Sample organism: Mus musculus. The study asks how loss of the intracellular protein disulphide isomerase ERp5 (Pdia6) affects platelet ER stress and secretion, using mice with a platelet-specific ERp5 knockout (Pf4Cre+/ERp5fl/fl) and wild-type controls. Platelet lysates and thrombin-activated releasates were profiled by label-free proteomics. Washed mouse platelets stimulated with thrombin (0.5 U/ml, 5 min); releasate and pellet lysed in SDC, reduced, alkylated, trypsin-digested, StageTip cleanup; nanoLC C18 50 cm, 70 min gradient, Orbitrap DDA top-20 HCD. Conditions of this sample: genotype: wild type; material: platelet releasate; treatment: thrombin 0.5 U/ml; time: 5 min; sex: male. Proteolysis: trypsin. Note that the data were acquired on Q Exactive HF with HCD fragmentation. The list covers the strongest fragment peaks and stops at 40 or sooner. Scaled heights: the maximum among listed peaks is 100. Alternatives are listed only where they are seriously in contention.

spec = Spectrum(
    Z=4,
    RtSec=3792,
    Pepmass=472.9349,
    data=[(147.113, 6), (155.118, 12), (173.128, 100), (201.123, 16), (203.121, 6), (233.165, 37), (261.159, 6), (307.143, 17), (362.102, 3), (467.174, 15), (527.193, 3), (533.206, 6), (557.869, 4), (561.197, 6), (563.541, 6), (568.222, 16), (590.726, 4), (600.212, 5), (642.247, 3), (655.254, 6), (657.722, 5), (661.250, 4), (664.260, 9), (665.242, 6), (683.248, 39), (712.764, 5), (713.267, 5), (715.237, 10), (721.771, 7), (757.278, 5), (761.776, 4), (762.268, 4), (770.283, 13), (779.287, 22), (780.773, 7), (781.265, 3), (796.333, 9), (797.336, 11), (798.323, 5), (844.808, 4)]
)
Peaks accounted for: -
Call: unassigned
Neutral mass: 1887.710 Da